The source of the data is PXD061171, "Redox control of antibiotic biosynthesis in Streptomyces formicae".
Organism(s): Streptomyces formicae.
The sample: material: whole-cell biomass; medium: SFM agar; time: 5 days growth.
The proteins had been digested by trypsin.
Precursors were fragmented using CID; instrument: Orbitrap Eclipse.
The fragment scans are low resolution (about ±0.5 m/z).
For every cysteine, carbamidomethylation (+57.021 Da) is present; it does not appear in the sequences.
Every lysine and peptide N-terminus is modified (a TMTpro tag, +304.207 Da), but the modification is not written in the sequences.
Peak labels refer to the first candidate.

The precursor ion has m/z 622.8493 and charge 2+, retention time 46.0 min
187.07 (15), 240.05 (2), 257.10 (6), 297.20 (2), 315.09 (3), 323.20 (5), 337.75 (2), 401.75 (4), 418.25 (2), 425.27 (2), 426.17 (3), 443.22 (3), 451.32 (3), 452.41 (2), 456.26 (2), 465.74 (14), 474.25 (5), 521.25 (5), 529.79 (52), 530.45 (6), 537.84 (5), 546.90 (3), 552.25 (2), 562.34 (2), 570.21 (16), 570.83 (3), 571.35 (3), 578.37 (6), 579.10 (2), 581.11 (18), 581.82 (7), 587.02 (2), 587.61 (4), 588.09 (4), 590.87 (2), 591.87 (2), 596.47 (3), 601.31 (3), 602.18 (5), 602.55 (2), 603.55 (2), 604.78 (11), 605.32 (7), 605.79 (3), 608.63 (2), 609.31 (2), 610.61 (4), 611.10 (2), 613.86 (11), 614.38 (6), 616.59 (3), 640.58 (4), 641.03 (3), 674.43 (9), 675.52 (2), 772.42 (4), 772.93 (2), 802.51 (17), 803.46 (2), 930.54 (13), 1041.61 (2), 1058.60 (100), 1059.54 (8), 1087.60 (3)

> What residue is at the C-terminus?
That is alanine (A).

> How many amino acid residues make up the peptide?
A total of 9 residues.

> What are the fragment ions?
m/z 187.07: y2
m/z 315.09: y3
m/z 443.22: y4
m/z 418.25: b1
m/z 674.43: b4
m/z 802.51: b5
m/z 930.54: b6
m/z 1058.60: b7
m/z 297.20: y3-H2O
m/z 426.17: y4-NH3
m/z 1041.61: b7-NH3
m/z 613.86: parent-H2O++
m/z 675.52: b4 isotope
m/z 803.46: b5 isotope
m/z 1059.54: b7 isotope

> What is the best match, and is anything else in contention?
{"INAAQQQPA": 0.99}

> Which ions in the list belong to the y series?
y2, y3 and y4.

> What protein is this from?
Lipid II isoglutaminyl synthase (glutamine-hydrolyzing) subunit GatD (gatD, A0A291Q1I9), residues 235 to 243.